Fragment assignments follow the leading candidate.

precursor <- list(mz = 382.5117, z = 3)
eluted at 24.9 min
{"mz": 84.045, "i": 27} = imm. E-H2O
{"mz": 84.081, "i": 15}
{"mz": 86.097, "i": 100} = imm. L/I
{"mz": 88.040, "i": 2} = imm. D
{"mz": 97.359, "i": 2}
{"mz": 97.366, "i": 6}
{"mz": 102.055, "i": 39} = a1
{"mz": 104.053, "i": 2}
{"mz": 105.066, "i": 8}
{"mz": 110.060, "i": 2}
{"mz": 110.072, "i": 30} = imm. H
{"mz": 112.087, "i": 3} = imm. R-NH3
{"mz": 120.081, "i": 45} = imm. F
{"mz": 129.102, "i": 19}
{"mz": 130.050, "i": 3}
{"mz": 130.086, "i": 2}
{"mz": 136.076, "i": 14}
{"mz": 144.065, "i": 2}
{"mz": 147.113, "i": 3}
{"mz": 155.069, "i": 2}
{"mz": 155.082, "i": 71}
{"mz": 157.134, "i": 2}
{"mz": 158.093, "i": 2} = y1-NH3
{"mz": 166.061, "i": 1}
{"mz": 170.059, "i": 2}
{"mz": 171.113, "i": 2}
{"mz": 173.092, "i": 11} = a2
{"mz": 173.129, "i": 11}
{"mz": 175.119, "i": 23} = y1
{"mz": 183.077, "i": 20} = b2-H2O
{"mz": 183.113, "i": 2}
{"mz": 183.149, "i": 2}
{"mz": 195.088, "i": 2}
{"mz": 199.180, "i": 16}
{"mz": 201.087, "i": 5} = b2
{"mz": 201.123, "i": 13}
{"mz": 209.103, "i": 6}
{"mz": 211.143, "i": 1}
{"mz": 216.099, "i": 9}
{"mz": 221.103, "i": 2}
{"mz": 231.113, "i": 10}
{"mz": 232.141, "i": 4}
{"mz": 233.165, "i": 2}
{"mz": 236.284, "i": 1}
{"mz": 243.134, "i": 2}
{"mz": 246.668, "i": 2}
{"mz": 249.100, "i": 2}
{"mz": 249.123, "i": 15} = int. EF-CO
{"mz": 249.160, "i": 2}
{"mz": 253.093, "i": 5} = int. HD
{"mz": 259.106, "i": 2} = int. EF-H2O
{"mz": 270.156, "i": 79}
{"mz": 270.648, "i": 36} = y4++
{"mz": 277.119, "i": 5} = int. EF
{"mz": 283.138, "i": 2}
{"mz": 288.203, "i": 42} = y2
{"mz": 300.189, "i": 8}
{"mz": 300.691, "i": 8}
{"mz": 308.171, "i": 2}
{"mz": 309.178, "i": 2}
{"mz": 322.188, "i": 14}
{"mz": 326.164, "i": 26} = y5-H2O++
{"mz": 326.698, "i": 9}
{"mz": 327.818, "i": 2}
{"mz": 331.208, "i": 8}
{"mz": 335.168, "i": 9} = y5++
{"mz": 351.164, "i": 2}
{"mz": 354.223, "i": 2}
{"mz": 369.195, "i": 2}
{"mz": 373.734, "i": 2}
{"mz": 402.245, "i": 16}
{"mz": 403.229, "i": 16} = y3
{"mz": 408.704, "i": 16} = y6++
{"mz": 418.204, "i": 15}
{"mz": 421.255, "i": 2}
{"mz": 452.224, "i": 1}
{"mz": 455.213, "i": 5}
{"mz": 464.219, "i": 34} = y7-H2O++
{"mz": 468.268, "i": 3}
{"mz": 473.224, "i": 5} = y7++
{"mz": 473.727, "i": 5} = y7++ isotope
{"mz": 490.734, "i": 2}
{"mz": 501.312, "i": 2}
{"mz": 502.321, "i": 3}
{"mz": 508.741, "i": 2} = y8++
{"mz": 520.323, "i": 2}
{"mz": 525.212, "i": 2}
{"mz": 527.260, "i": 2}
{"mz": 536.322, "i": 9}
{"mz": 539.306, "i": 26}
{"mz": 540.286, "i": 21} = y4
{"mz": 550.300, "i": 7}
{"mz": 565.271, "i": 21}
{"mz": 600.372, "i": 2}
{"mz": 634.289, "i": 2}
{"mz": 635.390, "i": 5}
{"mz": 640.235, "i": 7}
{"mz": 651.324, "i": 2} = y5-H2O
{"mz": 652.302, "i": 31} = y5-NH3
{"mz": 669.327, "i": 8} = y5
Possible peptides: {"EAEFEHDLR": "99%"}
Modifications: none; Molecular formula: C49H72N14O18; Monoisotopic mass: 1144.5149 Da; Mass error: -1.4 ppm; Matched intensity: 53%; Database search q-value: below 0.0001; Source protein: Putative peptidyl-prolyl cis-trans isomerase (Pden_2133, A1B3Y1); Position in protein: 141-149; Observed mass: 1144.513 Da; Stretches of unproven order: none

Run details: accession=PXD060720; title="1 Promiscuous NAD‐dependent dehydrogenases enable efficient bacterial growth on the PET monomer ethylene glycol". Origin (species): Paracoccus denitrificans SD1. Experimental condition: material: cells. Digestion enzyme: trypsin. MS instrument: Orbitrap Exploris 480 | fragmentation: HCD.